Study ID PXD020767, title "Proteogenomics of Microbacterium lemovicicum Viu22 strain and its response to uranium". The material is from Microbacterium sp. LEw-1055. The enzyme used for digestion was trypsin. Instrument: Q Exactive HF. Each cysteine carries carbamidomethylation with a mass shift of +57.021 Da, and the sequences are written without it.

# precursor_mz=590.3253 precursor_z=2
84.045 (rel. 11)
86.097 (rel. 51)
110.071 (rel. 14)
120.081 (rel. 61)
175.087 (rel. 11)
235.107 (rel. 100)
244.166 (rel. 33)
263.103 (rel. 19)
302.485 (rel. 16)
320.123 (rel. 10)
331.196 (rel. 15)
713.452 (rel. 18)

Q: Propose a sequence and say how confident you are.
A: DFGFAVVLSPK
Match confidence: near certain

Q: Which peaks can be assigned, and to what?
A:
ion	m/z
y2	244.17
y3	331.20
y7	713.45
b2	263.10
b3	320.12
a2	235.11
L/I immonium	86.10
F immonium	120.08

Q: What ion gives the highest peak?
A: m/z 235.107 represents a2, namely the first 2 residues (DF), charge 1+, minus CO.

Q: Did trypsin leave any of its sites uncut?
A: No missed sites.

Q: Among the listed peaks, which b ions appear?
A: b2 and b3.